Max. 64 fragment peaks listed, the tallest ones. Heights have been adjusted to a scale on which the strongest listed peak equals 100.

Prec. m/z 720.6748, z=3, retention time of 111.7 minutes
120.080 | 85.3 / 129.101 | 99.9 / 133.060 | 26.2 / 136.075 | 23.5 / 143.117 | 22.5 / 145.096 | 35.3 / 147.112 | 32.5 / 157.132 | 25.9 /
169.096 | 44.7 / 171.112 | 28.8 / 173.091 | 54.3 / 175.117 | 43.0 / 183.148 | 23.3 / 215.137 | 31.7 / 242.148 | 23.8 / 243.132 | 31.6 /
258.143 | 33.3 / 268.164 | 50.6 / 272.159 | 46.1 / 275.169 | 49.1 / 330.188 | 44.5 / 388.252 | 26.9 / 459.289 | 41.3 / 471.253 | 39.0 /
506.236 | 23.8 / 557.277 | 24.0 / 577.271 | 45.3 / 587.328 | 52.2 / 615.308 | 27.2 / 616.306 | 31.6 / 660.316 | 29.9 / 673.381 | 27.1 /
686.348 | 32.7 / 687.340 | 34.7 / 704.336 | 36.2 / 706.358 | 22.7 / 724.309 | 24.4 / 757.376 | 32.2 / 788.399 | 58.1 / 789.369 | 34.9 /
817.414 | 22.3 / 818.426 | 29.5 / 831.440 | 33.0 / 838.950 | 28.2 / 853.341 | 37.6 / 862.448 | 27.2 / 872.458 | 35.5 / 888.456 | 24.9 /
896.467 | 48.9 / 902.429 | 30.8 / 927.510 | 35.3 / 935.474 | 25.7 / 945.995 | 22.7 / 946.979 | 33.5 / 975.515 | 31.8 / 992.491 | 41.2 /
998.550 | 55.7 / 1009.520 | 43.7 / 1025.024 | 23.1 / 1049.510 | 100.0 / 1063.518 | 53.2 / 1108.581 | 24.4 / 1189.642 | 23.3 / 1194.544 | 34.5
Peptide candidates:
1. KLDTVTFEEMLEM[+15.9949]AAC[+57.0215]GAK: 90%
Modified residues: oxidation on M13 and carbamidomethylation on C16; Precursor error: +3.6 ppm; Backbone bonds with an ion: 7 of 18; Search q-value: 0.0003; Protein: Aspartokinase (ask, P9WPX3); Observed mass: 2159.003 Da; Residues the ladder does not order: K1-E9, M10-L11, A15-C16, G17-A18
Fragment annotation:
120.08,imm. F
129.10,y1-H2O+
147.11,y1+
258.14,y3-NH3+
275.17,y3+
506.24,y5+
577.27,y6+
724.31,y7+
853.34,y8+
902.43,y9-CH4SO+
1063.52,b9+
Looks chimeric with: LKPAFEGLAALGGFDDVALQK, charge 3, m/z 720.73; its peaks: y3+ 388.25, y4+ 459.29, y6+ 673.38, y8+ 935.47, y9+ 992.49

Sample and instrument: The sample was obtained from Mycobacterium tuberculosis H37Rv. The sample was digested using trypsin. Instrument of acquisition: Orbitrap Eclipse.